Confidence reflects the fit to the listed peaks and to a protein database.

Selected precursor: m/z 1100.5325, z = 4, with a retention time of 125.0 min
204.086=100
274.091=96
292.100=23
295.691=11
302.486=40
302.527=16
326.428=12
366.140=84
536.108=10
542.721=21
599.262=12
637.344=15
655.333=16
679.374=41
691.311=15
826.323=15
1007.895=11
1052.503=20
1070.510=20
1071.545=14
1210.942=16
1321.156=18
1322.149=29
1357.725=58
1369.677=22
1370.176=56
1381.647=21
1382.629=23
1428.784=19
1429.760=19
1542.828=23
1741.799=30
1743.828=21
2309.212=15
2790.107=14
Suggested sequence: AQGTLTTPNWPESDYPPGISC(cys)SWHIIAPPDQVIALTFEK, 0.35
Precursor neutral mass: 4398.101 Da
Assignments:
mz,ion
637.344,y5
655.333,b7-18
679.374,y12^2+
1052.503,b10-18
1070.510,b10
1321.156,y23^2+
1357.725,y12
1369.677,y24^2+
1370.176,y24^2+ 13C
1381.647,y36^3+
1428.784,y13
1741.799,b16-17

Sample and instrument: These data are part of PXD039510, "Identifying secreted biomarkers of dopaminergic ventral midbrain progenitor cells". Organism of origin: Homo sapiens. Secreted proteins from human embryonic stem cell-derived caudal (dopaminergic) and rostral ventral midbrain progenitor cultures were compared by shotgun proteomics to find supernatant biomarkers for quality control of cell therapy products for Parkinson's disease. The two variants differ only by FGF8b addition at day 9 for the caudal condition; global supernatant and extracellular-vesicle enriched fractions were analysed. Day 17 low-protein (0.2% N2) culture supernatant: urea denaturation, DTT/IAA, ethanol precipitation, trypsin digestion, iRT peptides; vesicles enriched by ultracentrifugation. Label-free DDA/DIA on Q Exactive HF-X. The sample: method: label-free LC-MS/MS, Q Exactive HF-X. Proteins were cut into peptides with trypsin. Frag. method: HCD.